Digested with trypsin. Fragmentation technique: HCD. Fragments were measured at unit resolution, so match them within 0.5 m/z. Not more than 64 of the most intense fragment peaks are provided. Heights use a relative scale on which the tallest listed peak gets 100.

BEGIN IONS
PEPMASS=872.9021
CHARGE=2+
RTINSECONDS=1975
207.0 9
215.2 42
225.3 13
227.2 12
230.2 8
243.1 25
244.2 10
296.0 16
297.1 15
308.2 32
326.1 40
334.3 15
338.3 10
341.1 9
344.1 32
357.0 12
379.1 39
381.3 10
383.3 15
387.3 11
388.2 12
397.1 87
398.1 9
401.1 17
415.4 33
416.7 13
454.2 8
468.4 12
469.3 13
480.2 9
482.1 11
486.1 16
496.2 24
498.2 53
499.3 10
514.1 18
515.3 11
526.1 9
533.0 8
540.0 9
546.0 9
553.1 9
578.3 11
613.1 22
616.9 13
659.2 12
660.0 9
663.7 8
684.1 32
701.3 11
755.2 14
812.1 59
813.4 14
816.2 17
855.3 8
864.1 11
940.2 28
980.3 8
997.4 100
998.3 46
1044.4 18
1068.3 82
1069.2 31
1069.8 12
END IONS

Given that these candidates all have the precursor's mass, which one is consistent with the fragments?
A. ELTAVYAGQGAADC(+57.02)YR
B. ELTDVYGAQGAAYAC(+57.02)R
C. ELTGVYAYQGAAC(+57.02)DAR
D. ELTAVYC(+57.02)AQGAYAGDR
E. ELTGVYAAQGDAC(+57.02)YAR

Selected: A, ELTAVYAGQGAADC(+57.02)YR.

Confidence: 0.99
Fragment matches:
215.2,a2
243.1,b2
326.1,b3-H2O
338.3,y2
344.1,b3
397.1,b4-H2O
398.1,b4-H2O+i
415.4,b4
486.1,a5
496.2,b5-H2O
498.2,y3
514.1,b5
613.1,y4
659.2,b6-H2O
684.1,y5
701.3,y13^2
755.2,y6
812.1,y7
864.1,p-H2O^2
940.2,y8
980.3,y9-NH3
997.4,y9
998.3,y9+i
1044.4,b11-NH3
1068.3,y10
1069.2,y10+i